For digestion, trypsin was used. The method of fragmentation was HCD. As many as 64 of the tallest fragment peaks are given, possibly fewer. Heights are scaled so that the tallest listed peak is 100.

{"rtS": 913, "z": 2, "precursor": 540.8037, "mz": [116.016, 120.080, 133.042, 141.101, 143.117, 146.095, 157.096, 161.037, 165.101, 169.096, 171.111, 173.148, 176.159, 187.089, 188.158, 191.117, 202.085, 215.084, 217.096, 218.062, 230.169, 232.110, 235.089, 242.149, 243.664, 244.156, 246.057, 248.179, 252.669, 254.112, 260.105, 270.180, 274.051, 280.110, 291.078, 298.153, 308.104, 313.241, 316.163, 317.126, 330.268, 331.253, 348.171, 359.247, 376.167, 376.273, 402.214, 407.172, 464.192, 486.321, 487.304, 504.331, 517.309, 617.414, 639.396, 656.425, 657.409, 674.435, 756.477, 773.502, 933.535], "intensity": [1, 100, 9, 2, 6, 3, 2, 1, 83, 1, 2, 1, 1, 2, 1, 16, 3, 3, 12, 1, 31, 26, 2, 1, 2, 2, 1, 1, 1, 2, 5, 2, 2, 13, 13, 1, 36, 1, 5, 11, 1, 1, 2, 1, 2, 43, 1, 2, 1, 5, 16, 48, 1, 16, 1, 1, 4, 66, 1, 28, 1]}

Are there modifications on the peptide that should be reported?
Yes, it is modified: carbamidomethylation on C2 and a TMT 6/10/11-plex tag on K7.

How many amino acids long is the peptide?
A total of 7 residues.

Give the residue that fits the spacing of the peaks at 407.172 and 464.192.
The difference is 57.020, which corresponds to glycine (G), residue mass 57.021.

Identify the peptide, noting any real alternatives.
FC[Carbamidomethyl]VGLQK[TMT6plex]
Match probability: 0.99

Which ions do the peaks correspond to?
120.080 -> Imm-F; 674.435 -> y(4); 504.331 -> y(2); 376.273 -> y(1); 308.104 -> b(2); 230.169 -> cleaved tag; 773.502 -> y(5); 232.110 -> internal C[Carbamidomethyl]V-CO; 487.304 -> y(2)-NH3; 617.414 -> y(3); 280.110 -> a(2); 317.126 -> internal C[Carbamidomethyl]VG; 133.042 -> Imm-C(cam); 143.117 -> internal GL-CO; 486.321 -> y(2)-H2O; 260.105 -> internal C[Carbamidomethyl]V; 657.409 -> y(4)-NH3; 157.096 -> internal VG; 171.111 -> internal GL; 270.180 -> internal VGL; 407.172 -> b(3); 359.247 -> y(1)-NH3; 464.192 -> b(4); 756.477 -> y(5)-NH3; 242.149 -> internal LQ; 933.535 -> y(6); 656.425 -> y(4)-H2O